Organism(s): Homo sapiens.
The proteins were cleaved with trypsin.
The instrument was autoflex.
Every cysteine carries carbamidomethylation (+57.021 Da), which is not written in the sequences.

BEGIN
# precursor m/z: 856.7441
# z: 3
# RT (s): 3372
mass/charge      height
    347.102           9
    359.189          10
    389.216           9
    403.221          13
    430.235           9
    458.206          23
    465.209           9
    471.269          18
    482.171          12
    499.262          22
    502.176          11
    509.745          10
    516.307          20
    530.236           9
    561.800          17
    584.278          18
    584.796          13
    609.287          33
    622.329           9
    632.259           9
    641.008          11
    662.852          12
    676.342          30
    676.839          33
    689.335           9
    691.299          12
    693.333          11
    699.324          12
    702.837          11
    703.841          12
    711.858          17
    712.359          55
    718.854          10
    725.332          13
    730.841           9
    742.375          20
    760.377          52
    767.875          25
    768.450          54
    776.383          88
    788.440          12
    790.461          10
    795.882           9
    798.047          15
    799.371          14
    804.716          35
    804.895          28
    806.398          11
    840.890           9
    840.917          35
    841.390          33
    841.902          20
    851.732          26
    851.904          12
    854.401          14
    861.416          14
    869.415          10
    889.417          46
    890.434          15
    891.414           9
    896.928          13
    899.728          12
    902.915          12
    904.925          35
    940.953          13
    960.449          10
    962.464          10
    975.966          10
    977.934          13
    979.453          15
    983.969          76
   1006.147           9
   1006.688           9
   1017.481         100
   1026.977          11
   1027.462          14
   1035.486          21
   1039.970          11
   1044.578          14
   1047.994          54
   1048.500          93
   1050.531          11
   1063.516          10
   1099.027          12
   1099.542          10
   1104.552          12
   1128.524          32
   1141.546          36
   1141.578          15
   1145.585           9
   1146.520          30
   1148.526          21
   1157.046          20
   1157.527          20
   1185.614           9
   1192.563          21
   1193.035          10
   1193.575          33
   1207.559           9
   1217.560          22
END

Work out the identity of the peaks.
516.31 -> y4; 760.38 -> y6; 889.42 -> y7; 960.45 -> y8; 1017.48 -> y9; 1146.52 -> y10; 1217.56 -> y11; 609.29 -> y11++; 1035.49 -> y19++; 1128.52 -> y20++; 1157.05 -> y21++; 1192.56 -> y22++; 499.26 -> b5; 768.45 -> b7; 676.34 -> b13++; 711.86 -> b14++; 776.38 -> b15++; 804.90 -> b16++; 904.93 -> b18++; 1026.98 -> b20++; 742.38 -> y6-H2O; 1148.53 -> y21-NH3++; 767.88 -> b15-NH3++; 795.88 -> b16-H2O++; 471.27 -> a5; 676.84 -> b13++ 13C

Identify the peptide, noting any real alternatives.
ALAGWLRPEDGGQAEGAEDELEVR, 0.99